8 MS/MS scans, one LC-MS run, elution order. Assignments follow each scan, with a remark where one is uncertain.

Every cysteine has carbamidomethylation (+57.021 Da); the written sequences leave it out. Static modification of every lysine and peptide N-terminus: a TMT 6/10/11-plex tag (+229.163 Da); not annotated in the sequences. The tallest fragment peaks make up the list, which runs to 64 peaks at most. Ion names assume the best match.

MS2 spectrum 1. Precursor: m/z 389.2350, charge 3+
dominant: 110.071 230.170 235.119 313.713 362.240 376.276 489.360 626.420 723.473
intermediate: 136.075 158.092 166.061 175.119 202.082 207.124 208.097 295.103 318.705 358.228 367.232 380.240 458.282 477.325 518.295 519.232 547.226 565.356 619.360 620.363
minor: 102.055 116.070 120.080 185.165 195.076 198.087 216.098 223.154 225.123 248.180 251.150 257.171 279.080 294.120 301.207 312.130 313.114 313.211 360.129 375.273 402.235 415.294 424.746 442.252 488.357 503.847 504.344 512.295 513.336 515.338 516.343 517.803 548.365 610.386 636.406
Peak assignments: none
Match: no reliable match

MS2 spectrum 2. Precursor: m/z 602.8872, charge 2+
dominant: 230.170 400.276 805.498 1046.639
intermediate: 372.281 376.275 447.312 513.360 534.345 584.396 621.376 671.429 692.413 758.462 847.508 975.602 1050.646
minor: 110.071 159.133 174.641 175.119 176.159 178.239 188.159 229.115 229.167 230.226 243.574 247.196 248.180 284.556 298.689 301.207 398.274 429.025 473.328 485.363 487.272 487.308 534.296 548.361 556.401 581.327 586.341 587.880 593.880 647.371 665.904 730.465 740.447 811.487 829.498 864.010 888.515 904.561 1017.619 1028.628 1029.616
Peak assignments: none
Match: no reliable match

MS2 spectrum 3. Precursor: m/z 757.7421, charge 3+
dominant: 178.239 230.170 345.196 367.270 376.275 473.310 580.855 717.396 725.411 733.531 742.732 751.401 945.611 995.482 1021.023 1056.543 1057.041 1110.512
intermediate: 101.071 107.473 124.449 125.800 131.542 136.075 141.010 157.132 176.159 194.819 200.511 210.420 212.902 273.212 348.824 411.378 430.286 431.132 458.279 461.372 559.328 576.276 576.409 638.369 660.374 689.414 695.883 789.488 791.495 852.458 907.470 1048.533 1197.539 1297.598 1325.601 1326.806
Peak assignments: none
Match: no peptide assigned

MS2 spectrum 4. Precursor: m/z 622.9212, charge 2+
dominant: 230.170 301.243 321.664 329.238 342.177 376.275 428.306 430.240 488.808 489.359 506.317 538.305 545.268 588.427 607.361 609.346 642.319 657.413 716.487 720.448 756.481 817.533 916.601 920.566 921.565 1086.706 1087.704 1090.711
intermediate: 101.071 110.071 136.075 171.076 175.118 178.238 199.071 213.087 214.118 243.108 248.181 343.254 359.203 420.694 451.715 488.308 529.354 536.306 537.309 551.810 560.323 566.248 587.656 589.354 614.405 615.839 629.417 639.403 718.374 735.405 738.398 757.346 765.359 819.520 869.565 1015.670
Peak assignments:
376.275 y_1 +K
489.359 y_2 +L
588.427 y_3 +V
716.487 y_4 +Q
817.533 y_5 +T
916.601 y_6 +V
329.238 b_1 +V
428.306 b_2 +V
529.354 b_3 +T
657.413 b_4 +Q
756.481 b_5 +V
869.565 b_6 +L
639.403 b_4-H2O
301.243 a_1
629.417 a_4
614.405 prec-NH3^2+
101.071 Q immonium
230.170 whole tag
Match: VVTQVLK (90%)

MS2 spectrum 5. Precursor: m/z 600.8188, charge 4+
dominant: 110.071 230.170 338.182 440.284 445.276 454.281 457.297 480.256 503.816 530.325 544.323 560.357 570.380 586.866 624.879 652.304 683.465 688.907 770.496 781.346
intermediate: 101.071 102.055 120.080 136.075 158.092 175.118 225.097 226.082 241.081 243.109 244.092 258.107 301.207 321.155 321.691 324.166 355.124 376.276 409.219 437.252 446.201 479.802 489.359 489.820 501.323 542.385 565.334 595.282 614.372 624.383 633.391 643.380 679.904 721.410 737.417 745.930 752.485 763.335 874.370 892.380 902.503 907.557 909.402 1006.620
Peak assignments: none
Match: no peptide assigned

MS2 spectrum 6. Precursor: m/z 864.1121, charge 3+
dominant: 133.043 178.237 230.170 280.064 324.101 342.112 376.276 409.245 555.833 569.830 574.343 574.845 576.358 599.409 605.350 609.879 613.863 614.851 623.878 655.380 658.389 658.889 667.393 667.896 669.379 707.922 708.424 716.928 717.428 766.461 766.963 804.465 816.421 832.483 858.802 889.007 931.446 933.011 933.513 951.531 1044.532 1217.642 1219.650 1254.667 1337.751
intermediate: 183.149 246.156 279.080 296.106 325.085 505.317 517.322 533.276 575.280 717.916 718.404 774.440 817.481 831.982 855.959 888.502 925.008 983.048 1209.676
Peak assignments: none
Match: unknown

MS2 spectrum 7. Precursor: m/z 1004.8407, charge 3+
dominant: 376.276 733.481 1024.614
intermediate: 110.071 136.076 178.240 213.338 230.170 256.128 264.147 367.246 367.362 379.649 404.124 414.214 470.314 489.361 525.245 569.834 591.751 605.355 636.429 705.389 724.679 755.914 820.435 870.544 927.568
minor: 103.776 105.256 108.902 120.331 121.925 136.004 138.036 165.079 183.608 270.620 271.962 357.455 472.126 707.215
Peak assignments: none
Match: not identified

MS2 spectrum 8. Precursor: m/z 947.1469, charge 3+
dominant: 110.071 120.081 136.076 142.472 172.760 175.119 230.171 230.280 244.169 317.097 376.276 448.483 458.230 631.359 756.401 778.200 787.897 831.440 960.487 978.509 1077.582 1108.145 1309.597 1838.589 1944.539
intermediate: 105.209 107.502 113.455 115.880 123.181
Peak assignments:
175.119 y_1 +R
756.401 y_6
960.487 y_8 +GF
631.359 b_4
831.440 b_6 +AE
978.509 b_7 +F
1077.582 b_8 +V
120.081 F immonium
230.171 whole tag
Match: NSSLAEFVQNLSQTMGFPQDQIR (90%)

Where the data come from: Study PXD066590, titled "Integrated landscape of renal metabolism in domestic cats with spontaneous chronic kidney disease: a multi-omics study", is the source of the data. Source organism: Felis catus. Sample conditions: material: kidney medulla. Protein digestion was performed with trypsin. Instrument used: Orbitrap Fusion Lumos.